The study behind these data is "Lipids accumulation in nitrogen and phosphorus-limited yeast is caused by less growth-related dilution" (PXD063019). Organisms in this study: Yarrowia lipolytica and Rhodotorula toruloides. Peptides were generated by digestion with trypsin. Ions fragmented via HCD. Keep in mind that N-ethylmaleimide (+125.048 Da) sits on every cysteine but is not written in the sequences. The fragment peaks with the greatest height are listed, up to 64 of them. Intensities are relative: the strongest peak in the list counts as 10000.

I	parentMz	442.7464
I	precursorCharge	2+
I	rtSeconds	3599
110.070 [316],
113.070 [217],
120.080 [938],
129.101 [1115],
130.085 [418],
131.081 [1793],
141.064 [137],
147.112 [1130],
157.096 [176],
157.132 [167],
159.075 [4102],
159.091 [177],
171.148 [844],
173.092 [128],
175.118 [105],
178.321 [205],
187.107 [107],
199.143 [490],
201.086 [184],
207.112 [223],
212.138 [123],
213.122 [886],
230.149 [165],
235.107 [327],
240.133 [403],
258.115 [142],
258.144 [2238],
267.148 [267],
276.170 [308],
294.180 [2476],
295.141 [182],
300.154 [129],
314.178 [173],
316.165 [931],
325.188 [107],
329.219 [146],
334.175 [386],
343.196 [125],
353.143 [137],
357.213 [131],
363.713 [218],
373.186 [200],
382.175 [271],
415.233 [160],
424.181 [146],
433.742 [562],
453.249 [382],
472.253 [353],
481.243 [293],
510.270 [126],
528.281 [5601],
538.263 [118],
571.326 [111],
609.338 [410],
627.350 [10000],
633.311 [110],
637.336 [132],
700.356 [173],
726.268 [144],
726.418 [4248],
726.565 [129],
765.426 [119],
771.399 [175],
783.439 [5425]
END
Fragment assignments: 120.080 F immonium, 129.101 y_1-H2O, 130.085 y_1-NH3, 131.081 a_2, 141.064 b_2-H2O, 147.112 y_1, 157.096 int GV, 159.075 b_2, 171.148 int VV-CO, 187.107 int VS, 199.143 int VV, 207.112 int SF-CO, 230.149 a_3, 235.107 int SF, 240.133 b_3-H2O, 258.144 b_3, 267.148 int FF-CO, 276.170 y_2-H2O, 294.180 y_2, 295.141 int FF, 314.178 y_5(2+), 316.165 int VSF-H2O, 329.219 a_4, 334.175 int VSF, 343.196 int GVVS, 357.213 b_4, 363.713 y_6(2+), 382.175 int SFF, 433.742 precursor-H2O(2+), 481.243 int VSFF, 510.270 y_4-H2O, 528.281 y_4, 609.338 y_5-H2O, 627.350 y_5, 726.418 y_6, 765.426 y_7-H2O, 783.439 y_7
Suggested sequence: TGVVSFFK
Probability: 99%
Calculated monoisotopic mass: 883.4804 Da
Mass error: -2.4 ppm
Matched intensity: 90%
Bond coverage: 6 of 7